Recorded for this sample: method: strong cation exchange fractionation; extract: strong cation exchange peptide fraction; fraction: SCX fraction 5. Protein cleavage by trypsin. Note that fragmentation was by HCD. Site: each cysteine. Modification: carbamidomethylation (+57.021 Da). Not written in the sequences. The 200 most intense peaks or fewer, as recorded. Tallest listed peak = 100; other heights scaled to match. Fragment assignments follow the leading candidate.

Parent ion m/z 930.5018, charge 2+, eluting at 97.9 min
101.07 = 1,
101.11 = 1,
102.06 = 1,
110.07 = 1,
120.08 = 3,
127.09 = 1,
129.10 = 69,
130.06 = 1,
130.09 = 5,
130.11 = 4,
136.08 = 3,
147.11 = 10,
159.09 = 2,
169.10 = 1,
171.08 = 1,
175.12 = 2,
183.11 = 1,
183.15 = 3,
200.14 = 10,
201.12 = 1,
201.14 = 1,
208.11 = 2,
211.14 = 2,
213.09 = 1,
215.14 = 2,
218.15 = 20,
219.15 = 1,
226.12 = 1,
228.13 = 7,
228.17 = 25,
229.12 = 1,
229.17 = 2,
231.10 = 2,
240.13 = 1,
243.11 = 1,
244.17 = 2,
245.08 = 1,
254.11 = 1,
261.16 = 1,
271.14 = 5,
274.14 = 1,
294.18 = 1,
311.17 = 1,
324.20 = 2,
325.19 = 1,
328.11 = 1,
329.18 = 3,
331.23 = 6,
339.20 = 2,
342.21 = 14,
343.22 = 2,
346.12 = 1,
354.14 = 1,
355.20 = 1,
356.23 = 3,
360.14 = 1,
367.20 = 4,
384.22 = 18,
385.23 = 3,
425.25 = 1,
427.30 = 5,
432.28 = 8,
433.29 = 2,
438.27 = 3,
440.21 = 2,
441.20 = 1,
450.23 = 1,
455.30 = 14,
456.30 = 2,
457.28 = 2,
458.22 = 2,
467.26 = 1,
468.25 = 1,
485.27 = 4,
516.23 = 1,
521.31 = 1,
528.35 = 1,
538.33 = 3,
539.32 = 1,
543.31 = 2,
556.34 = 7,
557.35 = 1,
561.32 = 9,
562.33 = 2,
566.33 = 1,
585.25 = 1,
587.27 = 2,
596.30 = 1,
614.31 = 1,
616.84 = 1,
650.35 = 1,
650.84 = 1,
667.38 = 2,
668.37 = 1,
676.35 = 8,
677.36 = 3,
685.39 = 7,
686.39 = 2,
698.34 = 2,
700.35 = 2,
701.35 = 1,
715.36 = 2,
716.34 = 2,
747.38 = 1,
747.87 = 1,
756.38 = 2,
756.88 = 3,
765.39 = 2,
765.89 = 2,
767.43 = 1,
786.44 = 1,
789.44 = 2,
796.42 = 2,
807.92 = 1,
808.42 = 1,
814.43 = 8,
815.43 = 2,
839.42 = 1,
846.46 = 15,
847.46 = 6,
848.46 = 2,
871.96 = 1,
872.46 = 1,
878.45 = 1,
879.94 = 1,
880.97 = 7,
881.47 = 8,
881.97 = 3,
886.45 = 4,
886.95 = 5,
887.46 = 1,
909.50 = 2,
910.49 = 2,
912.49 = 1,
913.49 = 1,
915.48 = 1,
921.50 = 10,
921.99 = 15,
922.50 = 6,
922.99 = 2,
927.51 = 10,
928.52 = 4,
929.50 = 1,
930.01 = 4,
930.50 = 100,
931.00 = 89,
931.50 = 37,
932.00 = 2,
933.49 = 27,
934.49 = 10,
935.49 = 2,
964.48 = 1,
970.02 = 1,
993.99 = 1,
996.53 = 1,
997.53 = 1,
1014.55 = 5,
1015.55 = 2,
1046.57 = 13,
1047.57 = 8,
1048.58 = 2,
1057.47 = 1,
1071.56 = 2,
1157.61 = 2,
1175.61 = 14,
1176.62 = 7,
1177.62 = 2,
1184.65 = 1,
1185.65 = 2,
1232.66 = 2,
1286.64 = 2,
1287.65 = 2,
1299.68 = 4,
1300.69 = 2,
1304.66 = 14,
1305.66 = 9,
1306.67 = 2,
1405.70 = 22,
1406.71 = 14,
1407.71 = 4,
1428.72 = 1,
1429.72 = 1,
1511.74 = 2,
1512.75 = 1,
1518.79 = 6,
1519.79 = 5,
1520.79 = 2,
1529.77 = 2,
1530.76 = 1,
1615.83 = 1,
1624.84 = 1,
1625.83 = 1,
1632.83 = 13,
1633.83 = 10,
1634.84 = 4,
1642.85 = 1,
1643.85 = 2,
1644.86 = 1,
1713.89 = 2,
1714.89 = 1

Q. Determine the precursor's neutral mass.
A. Take the m/z, subtract 1.00728, multiply what remains by 2, and you get 1858.989 Da.

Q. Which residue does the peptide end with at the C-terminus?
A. K, that is, lysine.

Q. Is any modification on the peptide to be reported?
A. No modification to report.

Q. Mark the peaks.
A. 147.11 [y1]; 218.15 [y2]; 331.23 [y3]; 432.28 [y4]; 561.32 [y5]; 676.35 [y6]; 789.44 [y7]; 846.46 [y8]; 933.49 [y9]; 1046.57 [y10]; 1175.61 [y11]; 1304.66 [y12]; 1405.70 [y13]; 1518.79 [y14]; 1632.83 [y15]; 880.97 [y16++]; 228.17 [b2]; 342.21 [b3]; 455.30 [b4]; 556.34 [b5]; 685.39 [b6]; 814.43 [b7]; 927.51 [b8]; 1014.55 [b9]; 1071.56 [b10]; 1184.65 [b11]; 1299.68 [b12]; 1428.72 [b13]; 1529.77 [b14]; 765.39 [b14++]; 1642.85 [b15]; 1713.89 [b16]; 129.10 [y1-H2O]; 130.09 [y1-NH3]; 200.14 [y2-H2O]; 201.12 [y2-NH3]; 543.31 [y5-H2O]; 915.48 [y9-H2O]; 1157.61 [y11-H2O]; 1286.64 [y12-H2O]; 807.92 [y15-H2O++]; 871.96 [y16-H2O++]; 211.14 [b2-NH3]; 324.20 [b3-H2O]; 325.19 [b3-NH3]; 438.27 [b4-NH3]; 538.33 [b5-H2O]; 539.32 [b5-NH3]; 667.38 [b6-H2O]; 796.42 [b7-H2O]; 909.50 [b8-H2O]; 910.49 [b8-NH3]; 996.53 [b9-H2O]; 1511.74 [b14-H2O]; 756.38 [b14-H2O++]; 1624.84 [b15-H2O]; 1625.83 [b15-NH3]; 427.30 [a4]; 528.35 [a5]; 786.44 [a7]; 921.50 [precursor-H2O++]; 921.99 [precursor-NH3++]; 930.50 [precursor++]; 213.09 [int. TE-H2O]; 215.14 [int. LT]; 228.13 [int. NL]; 229.12 [int. LD]; 231.10 [int. TE]; 245.08 [int. DE]; 311.17 [int. NLT-H2O]; 328.11 [int. DET-H2O]; 329.18 [int. NLT]; 346.12 [int. DET]; 356.23 [int. KNL]; 360.14 [int. TEE]; 457.28 [int. KNLT]; 458.22 [int. NLTE]; 101.11 [imm. K]; 102.06 [imm. E]; 130.11 [y1-H2O M+1]; 201.14 [y2-H2O M+1]; 219.15 [y2 M+1]; 229.17 [b2 M+1]; 343.22 [b3 M+1]; 433.29 [y4 M+1]; 456.30 [b4 M+1]; 557.35 [b5 M+1]; 562.33 [y5 M+1]; 677.36 [y6 M+1]; 686.39 [b6 M+1]; 756.88 [b14-H2O++ M+1]; 765.89 [b14++ M+1]; 808.42 [y15-H2O++ M+1]; 815.43 [b7 M+1]; 847.46 [y8 M+1]; 848.46 [y8 M+2]; 881.47 [y16++ M+1]; 881.97 [y16++ M+2]; 922.50 [precursor-NH3++ M+1]; 928.52 [b8 M+1]; 931.00 [precursor++ M+1]; 931.50 [precursor++ M+2]; 932.00 [precursor++ M+3]; 934.49 [y9 M+1]; 935.49 [y9 M+2]; 997.53 [b9-H2O M+1]; 1015.55 [b9 M+1]; 1047.57 [y10 M+1]; 1048.58 [y10 M+2]; 1176.62 [y11 M+1]; 1177.62 [y11 M+2]; 1287.65 [y12-H2O M+1]; 1300.69 [b12 M+1]; 1305.66 [y12 M+1]; 1306.67 [y12 M+2]; 1406.71 [y13 M+1]; 1407.71 [y13 M+2]; 1429.72 [b13 M+1]; 1512.75 [b14-H2O M+1]; 1519.79 [y14 M+1]; 1520.79 [y14 M+2]; 1633.83 [y15 M+1]; 1634.84 [y15 M+2]; 1643.85 [b15 M+1]; 1644.86 [b15 M+2]; 1714.89 [b16 M+1]

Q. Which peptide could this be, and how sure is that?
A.
1. VKNLTEELSGLDETIAK [99%]

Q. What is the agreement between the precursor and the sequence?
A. The calculated m/z comes out at 930.5017, for an error of +0.1 ppm.

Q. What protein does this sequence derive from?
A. Myosin-3 (MYH3, P11055), residues 976 to 992.